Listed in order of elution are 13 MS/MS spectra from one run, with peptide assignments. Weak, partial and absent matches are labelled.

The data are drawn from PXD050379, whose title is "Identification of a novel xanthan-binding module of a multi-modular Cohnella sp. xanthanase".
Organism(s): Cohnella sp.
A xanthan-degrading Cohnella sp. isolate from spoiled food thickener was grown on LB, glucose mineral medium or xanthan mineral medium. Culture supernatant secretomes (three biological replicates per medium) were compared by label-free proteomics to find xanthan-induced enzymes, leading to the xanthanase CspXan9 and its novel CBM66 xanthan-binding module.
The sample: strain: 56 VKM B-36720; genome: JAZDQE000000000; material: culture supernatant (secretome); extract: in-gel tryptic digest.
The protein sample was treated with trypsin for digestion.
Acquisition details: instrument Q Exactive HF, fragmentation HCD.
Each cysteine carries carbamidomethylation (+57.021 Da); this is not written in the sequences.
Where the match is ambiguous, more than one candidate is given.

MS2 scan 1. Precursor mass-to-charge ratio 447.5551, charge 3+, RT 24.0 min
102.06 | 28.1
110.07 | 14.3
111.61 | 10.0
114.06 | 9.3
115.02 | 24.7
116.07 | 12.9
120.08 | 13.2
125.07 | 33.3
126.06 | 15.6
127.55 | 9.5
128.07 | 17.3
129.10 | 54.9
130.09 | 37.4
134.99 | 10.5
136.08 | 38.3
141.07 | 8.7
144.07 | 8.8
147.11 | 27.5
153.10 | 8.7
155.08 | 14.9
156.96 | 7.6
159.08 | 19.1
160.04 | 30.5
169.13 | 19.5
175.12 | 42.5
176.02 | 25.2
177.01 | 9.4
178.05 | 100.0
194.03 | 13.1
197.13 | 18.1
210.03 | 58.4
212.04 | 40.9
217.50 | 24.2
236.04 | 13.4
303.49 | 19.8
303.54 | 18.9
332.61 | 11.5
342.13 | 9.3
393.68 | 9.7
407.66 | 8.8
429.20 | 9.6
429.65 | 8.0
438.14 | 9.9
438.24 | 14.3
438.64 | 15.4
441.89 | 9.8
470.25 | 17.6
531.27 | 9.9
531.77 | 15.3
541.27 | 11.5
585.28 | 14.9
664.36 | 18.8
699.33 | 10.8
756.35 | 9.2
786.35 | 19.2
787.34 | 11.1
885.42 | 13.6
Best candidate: TGTPVVSNN(deam)SAHR
Confidence in the match: highly likely
Mods: deamidation on N9
Precursor error: -3.4 ppm
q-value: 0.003
Source protein: Aspartate-semialdehyde dehydrogenase (DFP98_1311, A0A3D9ICY8)
Neutral mass: 1339.643 Da
Fragment matches:
- 175.12: y1
- 470.25: y4
- 585.28: y5
- 699.33: y6
- 786.35: y7
- 393.68: y7^2
- 885.42: y8
- 541.27: y10^2
- 159.08: b2
- 141.07: b2-H2O
- 438.24: b5-H2O
- 441.89: parent-NH3^3
- 110.07: imm H

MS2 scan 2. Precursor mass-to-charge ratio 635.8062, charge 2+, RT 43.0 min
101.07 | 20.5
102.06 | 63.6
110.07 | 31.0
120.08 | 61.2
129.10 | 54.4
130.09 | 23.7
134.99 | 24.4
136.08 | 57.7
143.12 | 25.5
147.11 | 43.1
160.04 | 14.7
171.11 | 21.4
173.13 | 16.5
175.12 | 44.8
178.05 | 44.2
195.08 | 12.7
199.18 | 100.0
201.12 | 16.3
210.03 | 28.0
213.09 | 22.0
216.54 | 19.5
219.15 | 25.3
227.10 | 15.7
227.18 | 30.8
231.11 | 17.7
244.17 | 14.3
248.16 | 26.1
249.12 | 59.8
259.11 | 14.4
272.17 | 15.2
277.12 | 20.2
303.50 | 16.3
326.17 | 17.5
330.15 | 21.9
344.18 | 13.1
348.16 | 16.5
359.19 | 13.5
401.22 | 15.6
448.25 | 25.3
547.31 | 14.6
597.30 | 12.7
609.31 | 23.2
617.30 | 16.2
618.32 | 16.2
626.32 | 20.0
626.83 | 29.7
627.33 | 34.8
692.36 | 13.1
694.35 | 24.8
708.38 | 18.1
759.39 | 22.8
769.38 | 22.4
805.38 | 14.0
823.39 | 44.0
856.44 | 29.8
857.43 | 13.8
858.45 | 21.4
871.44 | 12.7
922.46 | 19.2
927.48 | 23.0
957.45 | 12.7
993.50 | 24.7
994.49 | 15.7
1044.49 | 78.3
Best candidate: EFAVEM(ox)VAETK selected as M+1
Confidence in the match: almost certain
Mods: oxidation on M6
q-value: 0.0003
Source protein: Spore coat protein E (DFP98_10965, A0A3D9JTR2)
Neutral mass: 1269.598 Da (M+1 peak)
Fragment matches:
- 147.11: y1
- 248.16: y2
- 448.25: y4
- 547.31: y5
- 694.35: y6
- 823.39: y7
- 922.46: y8
- 993.50: y9
- 277.12: b2
- 348.16: b3
- 129.10: y1-H2O
- 130.09: y1-NH3
- 359.19: y3-H2O
- 805.38: y7-H2O
- 259.11: b2-H2O
- 330.15: b3-H2O
- 102.06: a1
- 249.12: a2
- 120.08: imm F

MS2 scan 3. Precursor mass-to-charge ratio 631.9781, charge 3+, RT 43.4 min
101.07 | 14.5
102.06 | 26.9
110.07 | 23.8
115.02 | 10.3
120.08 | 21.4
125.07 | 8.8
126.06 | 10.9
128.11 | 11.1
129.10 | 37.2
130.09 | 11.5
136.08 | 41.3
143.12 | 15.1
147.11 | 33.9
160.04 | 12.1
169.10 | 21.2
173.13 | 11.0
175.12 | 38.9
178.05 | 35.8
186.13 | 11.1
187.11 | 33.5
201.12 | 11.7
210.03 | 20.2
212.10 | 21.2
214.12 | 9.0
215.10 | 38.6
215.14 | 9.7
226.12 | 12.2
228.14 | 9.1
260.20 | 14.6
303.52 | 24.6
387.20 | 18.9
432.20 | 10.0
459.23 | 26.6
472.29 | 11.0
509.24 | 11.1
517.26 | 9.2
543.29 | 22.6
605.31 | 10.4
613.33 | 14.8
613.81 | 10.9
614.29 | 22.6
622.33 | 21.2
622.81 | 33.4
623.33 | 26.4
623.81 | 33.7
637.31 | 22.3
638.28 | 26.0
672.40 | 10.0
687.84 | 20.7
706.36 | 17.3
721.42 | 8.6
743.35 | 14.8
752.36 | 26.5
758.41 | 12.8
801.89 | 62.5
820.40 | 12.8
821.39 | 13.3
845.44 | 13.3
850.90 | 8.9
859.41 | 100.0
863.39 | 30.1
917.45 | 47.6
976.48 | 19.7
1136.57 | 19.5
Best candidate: ELHEEPQIPNYGVPDR selected as M+1
Confidence in the match: almost certain
Mods: none
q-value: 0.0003
Source protein: Methionine aminopeptidase (map, A0ABT6T9B9)
Neutral mass: 1892.912 Da (M+1 peak)
Fragment matches:
- 175.12: y1
- 387.20: y3
- 543.29: y5
- 706.36: y6
- 820.40: y7
- 917.45: y8
- 459.23: y8^2
- 509.24: b4
- 638.28: b5
- 863.39: b7
- 432.20: b7^2
- 976.48: b8
- 850.90: b15-H2O^2
- 102.06: a1
- 215.14: a2
- 101.07: imm Q
- 110.07: imm H
- 136.08: imm Y

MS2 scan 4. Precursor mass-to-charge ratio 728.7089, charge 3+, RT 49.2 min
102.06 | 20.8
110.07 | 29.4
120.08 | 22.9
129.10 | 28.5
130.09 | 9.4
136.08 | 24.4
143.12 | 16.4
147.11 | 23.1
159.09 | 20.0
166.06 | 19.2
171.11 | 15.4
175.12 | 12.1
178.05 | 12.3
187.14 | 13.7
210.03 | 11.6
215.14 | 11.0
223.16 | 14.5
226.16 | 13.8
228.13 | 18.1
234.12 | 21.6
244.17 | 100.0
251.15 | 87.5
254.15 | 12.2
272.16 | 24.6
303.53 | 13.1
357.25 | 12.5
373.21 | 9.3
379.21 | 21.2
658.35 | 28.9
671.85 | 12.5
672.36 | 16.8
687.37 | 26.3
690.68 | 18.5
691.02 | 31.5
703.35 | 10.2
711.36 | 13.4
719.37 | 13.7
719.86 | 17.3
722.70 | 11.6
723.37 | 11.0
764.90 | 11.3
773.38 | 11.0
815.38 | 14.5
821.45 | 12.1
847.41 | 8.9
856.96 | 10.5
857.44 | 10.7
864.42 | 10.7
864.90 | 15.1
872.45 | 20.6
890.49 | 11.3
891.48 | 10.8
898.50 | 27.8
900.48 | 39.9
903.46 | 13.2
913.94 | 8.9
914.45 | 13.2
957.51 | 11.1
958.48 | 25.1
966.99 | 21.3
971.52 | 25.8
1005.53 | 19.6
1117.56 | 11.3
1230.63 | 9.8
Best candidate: LHQLDKWEQDGTFEVLPK selected as M+1
Confidence in the match: more likely than not
Competing matches: LHQLDKWEQ(deam)DGTFEVLPK (less likely)
The 1 Da shift has two readings: isotope or deamidation.
Source protein: Small ribosomal subunit protein uS2 (rpsB, A0ABT6THJ5)
Neutral mass: 2183.105 Da (M+1 peak)
Fragment matches, assuming the first:
- 147.11: y1
- 244.17: y2
- 357.25: y3
- 1005.53: y9
- 966.99: y16^2
- 690.68: y17^3
- 251.15: b2
- 379.21: b3
- 913.94: b15^2
- 129.10: y1-H2O
- 130.09: y1-NH3
- 226.16: y2-H2O
- 958.48: y16-NH3^2
- 223.16: a2
- 722.70: parent-NH3^3
- 102.06: imm E
- 110.07: imm H
- 120.08: imm F
- 159.09: imm W
- 691.02: y17^3 isotope

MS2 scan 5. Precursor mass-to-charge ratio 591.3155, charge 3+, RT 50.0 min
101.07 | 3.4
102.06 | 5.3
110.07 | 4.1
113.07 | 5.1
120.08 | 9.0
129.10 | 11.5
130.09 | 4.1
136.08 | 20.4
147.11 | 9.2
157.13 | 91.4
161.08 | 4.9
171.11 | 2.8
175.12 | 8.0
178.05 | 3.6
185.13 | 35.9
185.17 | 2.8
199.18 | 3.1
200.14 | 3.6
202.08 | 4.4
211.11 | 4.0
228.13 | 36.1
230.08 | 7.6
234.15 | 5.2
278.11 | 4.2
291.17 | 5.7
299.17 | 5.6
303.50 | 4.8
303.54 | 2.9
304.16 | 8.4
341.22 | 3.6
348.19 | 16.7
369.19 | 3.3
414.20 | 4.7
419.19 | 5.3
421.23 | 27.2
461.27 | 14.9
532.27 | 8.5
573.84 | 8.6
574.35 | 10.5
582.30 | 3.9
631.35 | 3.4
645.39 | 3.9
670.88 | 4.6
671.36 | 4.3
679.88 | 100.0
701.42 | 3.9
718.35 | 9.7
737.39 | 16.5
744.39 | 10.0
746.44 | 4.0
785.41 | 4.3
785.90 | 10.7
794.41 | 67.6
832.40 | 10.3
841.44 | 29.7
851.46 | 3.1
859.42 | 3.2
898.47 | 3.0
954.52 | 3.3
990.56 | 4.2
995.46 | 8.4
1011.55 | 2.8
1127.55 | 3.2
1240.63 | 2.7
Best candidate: no reliable match
Neutral mass: 1770.925 Da

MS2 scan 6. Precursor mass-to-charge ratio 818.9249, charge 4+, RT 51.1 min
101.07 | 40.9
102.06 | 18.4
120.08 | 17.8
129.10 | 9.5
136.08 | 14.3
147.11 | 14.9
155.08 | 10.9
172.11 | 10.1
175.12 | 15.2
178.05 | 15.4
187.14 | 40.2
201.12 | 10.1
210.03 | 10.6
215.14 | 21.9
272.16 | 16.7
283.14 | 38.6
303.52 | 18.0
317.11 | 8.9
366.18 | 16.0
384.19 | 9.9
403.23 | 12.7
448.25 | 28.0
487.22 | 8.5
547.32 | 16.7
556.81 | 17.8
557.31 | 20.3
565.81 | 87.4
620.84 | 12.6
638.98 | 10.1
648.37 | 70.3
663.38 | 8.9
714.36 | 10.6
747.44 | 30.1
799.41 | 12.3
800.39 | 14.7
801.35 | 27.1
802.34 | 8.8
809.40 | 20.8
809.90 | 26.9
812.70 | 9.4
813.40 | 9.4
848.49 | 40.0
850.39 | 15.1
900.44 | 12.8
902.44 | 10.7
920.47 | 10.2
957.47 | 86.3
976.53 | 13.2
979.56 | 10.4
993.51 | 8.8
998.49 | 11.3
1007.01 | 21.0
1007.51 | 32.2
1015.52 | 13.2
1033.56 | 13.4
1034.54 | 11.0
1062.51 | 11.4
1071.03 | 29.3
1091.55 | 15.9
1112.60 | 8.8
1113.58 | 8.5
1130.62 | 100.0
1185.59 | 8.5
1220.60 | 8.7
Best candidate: TLGISGHEKFDIEGLSNDVQPGQTVTVTATR selected as M+2
Confidence in the match: almost certain
Mods: none
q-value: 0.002
Source protein: Aconitate hydratase (acnA, A0ABT6TQS6)
Neutral mass: 3271.670 Da (M+2 peak)
Fragment matches:
- 175.12: y1
- 448.25: y4
- 547.32: y5
- 648.37: y6
- 747.44: y7
- 848.49: y8
- 976.53: y9
- 1033.56: y10
- 1130.62: y11
- 565.81: y11^2
- 215.14: b2
- 272.16: b3
- 1185.59: b11
- 714.36: b13^2
- 799.41: b15^2
- 957.47: b18^2
- 1007.01: b19^2
- 1071.03: b20^2
- 1112.60: y11-H2O
- 1113.58: y11-NH3
- 556.81: y11-H2O^2
- 557.31: y11-NH3^2
- 620.84: y12-H2O^2
- 1034.54: y20-H2O^2
- 998.49: b19-NH3^2
- 1062.51: b20-NH3^2
- 187.14: a2
- 155.08: internal PG
- 201.12: internal IS
- 283.14: internal QPG
- 317.11: internal SND
- 384.19: internal PGQT
- 101.07: imm Q
- 102.06: imm E
- 120.08: imm F
- 1007.51: b19^2 isotope

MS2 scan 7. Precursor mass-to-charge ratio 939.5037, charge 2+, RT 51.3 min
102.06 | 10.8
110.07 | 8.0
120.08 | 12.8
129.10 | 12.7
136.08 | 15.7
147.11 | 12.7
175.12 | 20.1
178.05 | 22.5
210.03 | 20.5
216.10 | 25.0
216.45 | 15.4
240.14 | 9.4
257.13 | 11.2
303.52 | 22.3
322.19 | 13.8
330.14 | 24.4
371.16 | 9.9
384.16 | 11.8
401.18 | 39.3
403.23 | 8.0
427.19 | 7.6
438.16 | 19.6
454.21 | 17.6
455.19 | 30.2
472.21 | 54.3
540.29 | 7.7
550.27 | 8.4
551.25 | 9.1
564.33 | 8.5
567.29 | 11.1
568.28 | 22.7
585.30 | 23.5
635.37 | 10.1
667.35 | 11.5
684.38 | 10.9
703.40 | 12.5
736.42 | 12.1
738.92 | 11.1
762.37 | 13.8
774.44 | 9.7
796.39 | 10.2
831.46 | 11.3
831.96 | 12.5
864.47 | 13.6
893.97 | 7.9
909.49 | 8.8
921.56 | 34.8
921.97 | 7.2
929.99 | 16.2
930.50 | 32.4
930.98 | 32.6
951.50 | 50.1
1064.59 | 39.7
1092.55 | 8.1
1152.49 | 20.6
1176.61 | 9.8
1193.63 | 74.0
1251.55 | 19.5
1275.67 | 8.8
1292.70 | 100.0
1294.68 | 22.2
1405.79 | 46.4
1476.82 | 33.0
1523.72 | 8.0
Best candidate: TNNAAIVELSQTANKFR selected as M+1
Confidence in the match: almost certain
Mods: none
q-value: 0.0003
Source protein: HPr family phosphocarrier protein (KB449_15890, A0ABT6TI19)
Neutral mass: 1876.993 Da (M+1 peak)
Fragment matches:
- 175.12: y1
- 322.19: y2
- 564.33: y4
- 635.37: y5
- 736.42: y6
- 864.47: y7
- 951.50: y8
- 1064.59: y9
- 1193.63: y10
- 1292.70: y11
- 1405.79: y12
- 703.40: y12^2
- 1476.82: y13
- 738.92: y13^2
- 774.44: y14^2
- 831.46: y15^2
- 216.10: b2
- 330.14: b3
- 401.18: b4
- 472.21: b5
- 585.30: b6
- 684.38: b7
- 1176.61: y10-NH3
- 1275.67: y11-NH3
- 384.16: b4-NH3
- 454.21: b5-H2O
- 455.19: b5-NH3
- 567.29: b6-H2O
- 568.28: b6-NH3
- 667.35: b7-NH3
- 796.39: b8-NH3
- 929.99: parent-H2O^2
- 930.50: parent-NH3^2
- 257.13: internal NAA
- 102.06: imm E
- 120.08: imm F
- 831.96: y15^2 isotope

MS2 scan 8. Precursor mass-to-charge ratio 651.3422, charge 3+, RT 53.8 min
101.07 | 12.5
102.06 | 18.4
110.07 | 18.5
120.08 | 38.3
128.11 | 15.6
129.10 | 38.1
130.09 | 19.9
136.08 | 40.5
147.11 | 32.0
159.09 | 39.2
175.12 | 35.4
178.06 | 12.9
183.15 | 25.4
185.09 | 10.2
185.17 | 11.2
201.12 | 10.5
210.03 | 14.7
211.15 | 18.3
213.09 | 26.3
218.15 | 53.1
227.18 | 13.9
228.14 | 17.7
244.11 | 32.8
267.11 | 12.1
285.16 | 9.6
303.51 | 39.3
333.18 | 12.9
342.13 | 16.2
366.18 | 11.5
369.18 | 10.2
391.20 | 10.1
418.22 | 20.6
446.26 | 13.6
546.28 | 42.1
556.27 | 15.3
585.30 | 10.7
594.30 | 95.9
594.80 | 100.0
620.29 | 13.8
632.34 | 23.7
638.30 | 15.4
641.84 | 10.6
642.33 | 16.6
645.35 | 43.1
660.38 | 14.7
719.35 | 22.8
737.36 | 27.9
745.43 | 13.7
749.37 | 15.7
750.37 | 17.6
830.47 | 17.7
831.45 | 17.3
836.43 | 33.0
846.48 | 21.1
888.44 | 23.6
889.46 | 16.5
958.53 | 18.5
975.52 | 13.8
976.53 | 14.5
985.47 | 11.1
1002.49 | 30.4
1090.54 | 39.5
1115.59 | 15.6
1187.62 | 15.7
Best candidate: EHVGQSVVLNGWVQGWR selected as M+1
Confidence in the match: almost certain
Mods: none
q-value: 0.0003
Source protein: Aspartate--tRNA ligase (aspS, A0ABT6TDL2)
Neutral mass: 1951.005 Da (M+1 peak)
Fragment matches:
- 175.12: y1
- 418.22: y3
- 546.28: y4
- 645.35: y5
- 888.44: y7
- 1002.49: y8
- 1115.59: y9
- 267.11: b2
- 366.18: b3
- 638.30: b6
- 737.36: b7
- 369.18: b7^2
- 836.43: b8
- 985.47: y8-NH3
- 719.35: b7-H2O
- 102.06: a1
- 285.16: internal VGQ
- 101.07: imm Q
- 110.07: imm H
- 159.09: imm W

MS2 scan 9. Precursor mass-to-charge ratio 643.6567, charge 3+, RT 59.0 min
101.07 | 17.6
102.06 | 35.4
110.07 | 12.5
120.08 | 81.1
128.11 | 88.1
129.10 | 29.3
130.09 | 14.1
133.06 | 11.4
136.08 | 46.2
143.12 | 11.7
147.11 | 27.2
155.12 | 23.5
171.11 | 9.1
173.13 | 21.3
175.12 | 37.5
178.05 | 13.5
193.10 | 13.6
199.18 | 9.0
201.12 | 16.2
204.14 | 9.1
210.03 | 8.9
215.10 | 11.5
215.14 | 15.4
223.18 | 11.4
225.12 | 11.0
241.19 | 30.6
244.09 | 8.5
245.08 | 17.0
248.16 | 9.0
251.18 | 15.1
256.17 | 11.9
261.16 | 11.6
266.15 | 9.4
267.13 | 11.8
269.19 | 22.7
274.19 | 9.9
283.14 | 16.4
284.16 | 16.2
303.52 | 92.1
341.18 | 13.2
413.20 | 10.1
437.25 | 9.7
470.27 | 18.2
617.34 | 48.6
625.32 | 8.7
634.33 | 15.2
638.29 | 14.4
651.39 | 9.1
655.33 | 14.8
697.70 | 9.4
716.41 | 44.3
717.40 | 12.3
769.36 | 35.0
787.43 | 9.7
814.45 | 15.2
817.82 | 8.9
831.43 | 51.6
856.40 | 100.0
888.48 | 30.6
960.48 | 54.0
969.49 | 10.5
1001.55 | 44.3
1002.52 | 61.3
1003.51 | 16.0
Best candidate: RIEAFVDELSNW(diox)YVR
Confidence in the match: highly likely
Mods: dioxidation on W12
Precursor error: +2.8 ppm
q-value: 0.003
Source protein: Isoleucine--tRNA ligase (ileS, A0ABT6TJS1)
Neutral mass: 1927.948 Da
Fragment matches:
- 175.12: y1
- 274.19: y2
- 437.25: y3
- 655.33: y4
- 769.36: y5
- 856.40: y6
- 969.49: y7
- 470.27: b4
- 617.34: b5
- 716.41: b6
- 831.43: b7
- 960.48: b8
- 638.29: y4-NH3
- 102.06: imm E
- 120.08: imm F
- 136.08: imm Y

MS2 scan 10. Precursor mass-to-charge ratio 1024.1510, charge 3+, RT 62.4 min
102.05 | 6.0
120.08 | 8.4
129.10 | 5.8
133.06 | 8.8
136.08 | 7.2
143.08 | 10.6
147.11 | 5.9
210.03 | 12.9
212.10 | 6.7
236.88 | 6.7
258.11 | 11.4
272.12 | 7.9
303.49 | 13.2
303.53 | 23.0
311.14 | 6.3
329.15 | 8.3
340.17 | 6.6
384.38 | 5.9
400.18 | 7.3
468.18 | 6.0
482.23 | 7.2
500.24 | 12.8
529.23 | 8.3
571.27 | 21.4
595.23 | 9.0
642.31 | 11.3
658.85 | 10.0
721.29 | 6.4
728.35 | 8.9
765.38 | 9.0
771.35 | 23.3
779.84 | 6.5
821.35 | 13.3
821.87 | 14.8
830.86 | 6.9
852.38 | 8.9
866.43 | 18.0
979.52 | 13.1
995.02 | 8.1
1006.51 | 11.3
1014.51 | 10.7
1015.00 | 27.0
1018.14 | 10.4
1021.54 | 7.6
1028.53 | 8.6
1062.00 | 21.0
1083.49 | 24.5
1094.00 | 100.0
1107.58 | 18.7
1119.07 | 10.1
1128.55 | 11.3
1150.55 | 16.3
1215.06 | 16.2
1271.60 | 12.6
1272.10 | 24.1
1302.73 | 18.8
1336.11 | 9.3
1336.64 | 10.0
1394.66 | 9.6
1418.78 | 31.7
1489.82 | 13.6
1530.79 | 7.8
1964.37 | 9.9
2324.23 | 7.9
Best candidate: AAEGAELEIPAAMIESEIDSM(ox)LKDFESR selected as M+2
Confidence in the match: highly likely
Mods: oxidation on M21
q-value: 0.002
Source protein: Trigger factor (tig, A0ABT6TFU6)
Neutral mass: 3069.431 Da (M+2 peak)
Fragment matches:
- 1128.55: y9
- 143.08: b2
- 272.12: b3
- 329.15: b4
- 400.18: b5
- 529.23: b6
- 642.31: b7
- 771.35: b8
- 311.14: b4-H2O
- 866.43: b9-H2O
- 102.05: imm E
- 120.08: imm F

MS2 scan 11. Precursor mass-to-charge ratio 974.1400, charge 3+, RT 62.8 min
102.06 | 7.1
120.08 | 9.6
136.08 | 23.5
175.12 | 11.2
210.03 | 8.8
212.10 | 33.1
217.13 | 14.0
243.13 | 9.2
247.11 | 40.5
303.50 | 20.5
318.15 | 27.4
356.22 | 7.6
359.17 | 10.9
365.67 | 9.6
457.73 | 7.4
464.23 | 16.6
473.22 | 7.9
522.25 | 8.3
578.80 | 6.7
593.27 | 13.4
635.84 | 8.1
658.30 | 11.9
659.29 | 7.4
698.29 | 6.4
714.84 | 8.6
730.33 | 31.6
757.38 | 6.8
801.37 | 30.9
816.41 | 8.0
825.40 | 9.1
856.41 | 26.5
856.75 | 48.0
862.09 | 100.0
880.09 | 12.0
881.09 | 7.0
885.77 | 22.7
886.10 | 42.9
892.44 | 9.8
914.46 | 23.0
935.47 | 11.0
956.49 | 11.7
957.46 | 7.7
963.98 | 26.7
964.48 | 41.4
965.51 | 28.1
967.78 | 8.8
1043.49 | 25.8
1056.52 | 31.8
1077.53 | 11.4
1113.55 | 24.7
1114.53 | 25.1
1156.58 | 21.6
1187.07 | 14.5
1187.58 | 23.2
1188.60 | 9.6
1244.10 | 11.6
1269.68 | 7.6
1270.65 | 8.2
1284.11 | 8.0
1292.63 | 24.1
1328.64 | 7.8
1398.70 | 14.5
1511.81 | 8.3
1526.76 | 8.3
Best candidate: YTAPNFNGQGSEAAIELLELAHEGMTR selected as M+1
Confidence in the match: almost certain
Mods: none
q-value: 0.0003
Source protein: Phage tail protein (KB449_11865, A0ABT6TFP2)
Neutral mass: 2919.398 Da (M+1 peak)
Fragment matches:
- 175.12: y1
- 464.23: y4
- 593.27: y5
- 730.33: y6
- 365.67: y6^2
- 801.37: y7
- 914.46: y8
- 457.73: y8^2
- 1043.49: y9
- 522.25: y9^2
- 1156.58: y10
- 578.80: y10^2
- 1269.68: y11
- 1398.70: y12
- 1511.81: y13
- 935.47: y17^2
- 963.98: y18^2
- 1056.52: y20^2
- 1113.55: y21^2
- 1187.07: y22^2
- 1244.10: y23^2
- 1292.63: y24^2
- 862.09: y24^3
- 885.77: y25^3
- 1284.11: y24-NH3^2
- 247.11: b2-H2O
- 318.15: b3-H2O
- 212.10: internal PN
- 243.13: internal IE
- 356.22: internal IEL
- 359.17: internal PNF
- 473.22: internal PNFN
- 658.30: internal PNFNGQ
- 102.06: imm E
- 120.08: imm F
- 136.08: imm Y
- 886.10: y25^3 isotope
- 964.48: y18^2 isotope
- 1187.58: y22^2 isotope

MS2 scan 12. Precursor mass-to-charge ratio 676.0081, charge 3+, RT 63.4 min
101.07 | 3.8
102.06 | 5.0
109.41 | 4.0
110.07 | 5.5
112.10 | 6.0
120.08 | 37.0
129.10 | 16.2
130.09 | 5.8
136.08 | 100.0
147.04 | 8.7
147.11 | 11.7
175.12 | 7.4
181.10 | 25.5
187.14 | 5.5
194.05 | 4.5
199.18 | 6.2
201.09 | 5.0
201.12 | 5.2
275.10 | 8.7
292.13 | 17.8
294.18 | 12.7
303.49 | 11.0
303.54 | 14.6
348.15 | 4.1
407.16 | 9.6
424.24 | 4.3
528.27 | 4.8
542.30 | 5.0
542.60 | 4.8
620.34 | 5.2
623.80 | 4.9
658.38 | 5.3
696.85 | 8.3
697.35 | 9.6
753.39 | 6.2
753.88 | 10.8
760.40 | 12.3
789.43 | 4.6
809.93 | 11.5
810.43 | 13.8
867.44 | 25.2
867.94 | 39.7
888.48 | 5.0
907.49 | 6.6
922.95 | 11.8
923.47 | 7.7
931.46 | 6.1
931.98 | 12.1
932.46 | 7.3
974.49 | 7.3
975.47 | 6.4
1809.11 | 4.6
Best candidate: YQDLIFRDPGFMTFFK selected as M+1
Confidence in the match: almost certain
Mods: none
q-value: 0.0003
Source protein: Phosphoenolpyruvate carboxylase (ppc, A0ABT6TCB8)
Neutral mass: 2025.002 Da (M+1 peak)
Fragment matches:
- 147.11: y1
- 294.18: y2
- 542.30: y4
- 974.49: y8
- 696.85: y11^2
- 753.39: y12^2
- 809.93: y13^2
- 867.44: y14^2
- 292.13: b2
- 407.16: b3
- 129.10: y1-H2O
- 130.09: y1-NH3
- 922.95: y15-NH3^2
- 275.10: b2-NH3
- 101.07: imm Q
- 120.08: imm F
- 136.08: imm Y
- 697.35: y11^2 isotope
- 753.88: y12^2 isotope
- 810.43: y13^2 isotope
- 867.94: y14^2 isotope

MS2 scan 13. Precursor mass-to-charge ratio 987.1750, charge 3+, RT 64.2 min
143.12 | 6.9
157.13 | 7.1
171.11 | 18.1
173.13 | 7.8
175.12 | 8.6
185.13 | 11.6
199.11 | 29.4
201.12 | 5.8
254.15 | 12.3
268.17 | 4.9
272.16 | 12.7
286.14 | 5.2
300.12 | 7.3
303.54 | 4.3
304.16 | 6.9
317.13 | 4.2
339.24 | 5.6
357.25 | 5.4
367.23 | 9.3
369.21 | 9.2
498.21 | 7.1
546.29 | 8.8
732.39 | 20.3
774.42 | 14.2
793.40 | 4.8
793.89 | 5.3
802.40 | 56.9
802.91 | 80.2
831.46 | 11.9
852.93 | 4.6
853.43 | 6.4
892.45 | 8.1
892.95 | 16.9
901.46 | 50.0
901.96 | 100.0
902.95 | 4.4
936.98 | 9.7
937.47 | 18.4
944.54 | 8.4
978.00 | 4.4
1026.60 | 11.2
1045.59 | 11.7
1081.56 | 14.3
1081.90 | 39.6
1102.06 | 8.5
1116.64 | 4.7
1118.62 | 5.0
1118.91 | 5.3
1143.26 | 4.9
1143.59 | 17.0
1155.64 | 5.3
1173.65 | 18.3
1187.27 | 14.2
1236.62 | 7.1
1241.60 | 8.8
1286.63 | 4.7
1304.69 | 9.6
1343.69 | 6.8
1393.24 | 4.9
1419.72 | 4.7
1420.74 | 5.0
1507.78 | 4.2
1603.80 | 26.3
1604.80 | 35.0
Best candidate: GIDIDELPYVINFNLPNEPETYVHR selected as M+2
Confidence in the match: about even
Neutral mass: 2958.503 Da (M+2 peak)
Fragment matches:
- 175.12: y1
- 901.46: y7
- 1241.60: y10
- 171.11: b2
- 286.14: b3
- 853.43: b8
- 1603.80: b14
- 143.12: a2
- 1604.80: b14 isotope